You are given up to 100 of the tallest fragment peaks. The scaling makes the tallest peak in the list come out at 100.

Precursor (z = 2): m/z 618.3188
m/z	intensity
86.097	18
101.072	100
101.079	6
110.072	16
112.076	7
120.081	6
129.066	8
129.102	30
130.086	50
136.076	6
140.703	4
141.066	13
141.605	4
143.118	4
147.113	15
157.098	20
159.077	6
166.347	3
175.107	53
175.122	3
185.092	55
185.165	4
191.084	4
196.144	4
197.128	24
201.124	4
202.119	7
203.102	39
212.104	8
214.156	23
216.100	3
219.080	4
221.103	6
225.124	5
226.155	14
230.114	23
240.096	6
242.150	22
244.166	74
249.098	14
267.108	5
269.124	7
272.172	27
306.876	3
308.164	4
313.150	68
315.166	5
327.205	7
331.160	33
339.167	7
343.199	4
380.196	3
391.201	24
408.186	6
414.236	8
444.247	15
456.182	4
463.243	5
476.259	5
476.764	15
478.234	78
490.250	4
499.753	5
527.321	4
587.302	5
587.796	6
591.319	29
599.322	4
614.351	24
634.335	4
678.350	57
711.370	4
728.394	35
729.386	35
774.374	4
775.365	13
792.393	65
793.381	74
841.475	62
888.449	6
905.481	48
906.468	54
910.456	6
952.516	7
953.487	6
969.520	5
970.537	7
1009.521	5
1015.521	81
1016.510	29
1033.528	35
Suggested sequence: TTQLNSISM(+15.99)PK
Confidence: 99%
Other contenders: none found
Formula: C51H90N14O19S; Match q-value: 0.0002
Ion assignments:
86.097 → Imm-L/I
101.072 → Imm-Q
129.102 → y1-H2O
130.086 → y1-NH3
147.113 → y1
175.107 → a2
185.092 → b2-H2O
201.124 → internal SI
202.119 → internal TQ-CO
203.102 → b2
212.104 → internal TQ-H2O
214.156 → internal QL-CO
226.155 → y2-H2O
230.114 → internal TQ
242.150 → internal QL
244.166 → y2
313.150 → b3-H2O
315.166 → internal LNS
327.205 → y3-CH4SO
331.160 → b3
343.199 → internal TQL
391.201 → y3
414.236 → y4-CH4SO
444.247 → b4
478.234 → y4
527.321 → y5-CH4SO
591.319 → y5
614.351 → y6-CH4SO
678.350 → y6
728.394 → y7-CH4SO
775.365 → y7-NH3
792.393 → y7
841.475 → y8-CH4SO
888.449 → y8-NH3
905.481 → y8
1015.521 → y9-H2O
1016.510 → y9-NH3
1033.528 → y9

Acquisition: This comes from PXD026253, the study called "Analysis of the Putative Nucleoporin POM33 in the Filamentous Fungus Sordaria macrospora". In terms of species, the sample is from Sordaria macrospora. Mycelium grown 3 d in liquid BMM; anti-TagRFP-T immunoprecipitation on Protein G Dynabeads; SDS-PAGE, lanes cut into 4 pieces, tryptic in-gel digestion, C18 StageTips; nanoLC C18 94 min gradient, Q Exactive HF, top10 HCD DDA; MaxQuant LFQ. Experimental condition: material: mycelium; medium: biomalt maize medium (BMM), liquid; time: 3 days growth; extract: anti-TagRFP-T pulldown, in-gel tryptic digest. Protease used: trypsin. Mass spectrometer used: Q Exactive HF. Note that fragments of known charge are reported as if singly charged.